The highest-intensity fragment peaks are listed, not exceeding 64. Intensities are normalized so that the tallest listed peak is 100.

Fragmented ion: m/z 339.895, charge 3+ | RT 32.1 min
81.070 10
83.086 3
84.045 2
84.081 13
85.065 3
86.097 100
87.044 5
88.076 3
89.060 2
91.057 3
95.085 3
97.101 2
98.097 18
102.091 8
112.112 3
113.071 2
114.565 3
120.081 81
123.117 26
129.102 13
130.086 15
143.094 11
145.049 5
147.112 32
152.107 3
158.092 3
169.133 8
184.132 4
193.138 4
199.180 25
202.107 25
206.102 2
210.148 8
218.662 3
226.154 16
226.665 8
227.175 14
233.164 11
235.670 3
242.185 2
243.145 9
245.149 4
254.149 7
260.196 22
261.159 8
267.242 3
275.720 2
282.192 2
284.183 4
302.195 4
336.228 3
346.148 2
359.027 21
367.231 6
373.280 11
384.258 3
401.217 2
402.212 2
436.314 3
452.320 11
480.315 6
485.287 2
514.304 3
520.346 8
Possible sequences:
1. IIGTIFIIK 0.99
Modifications: none
Chemical formula: C51H88N10O11
Intensity explained: 56%
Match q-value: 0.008
Organism: Homo sapiens
Ions assigned:
- 84.081: immonium K-NH3
- 86.097: immonium L/I
- 120.081: immonium F
- 129.102: y1-H2O
- 130.086: y1-NH3
- 147.112: y1
- 199.180: a2
- 227.175: b2
- 233.164: internal-IF-CO
- 242.185: y2-H2O
- 260.196: y2
- 261.159: internal-IF
- 367.231: b4-H2O
- 373.280: y3
- 480.315: b5-H2O
- 520.346: y4

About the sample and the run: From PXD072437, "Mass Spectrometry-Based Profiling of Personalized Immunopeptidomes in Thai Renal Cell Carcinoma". Material from Homo sapiens was analysed. Experimental condition: material: kidney tumour tissue; clinical group: renal cell carcinoma; extract: HLA class I immunopeptides (W6/32 immunoprecipitation); fraction: 8. No enzymatic digestion preceded the measurement of these peptides. Spectra were acquired on Q Exactive HF.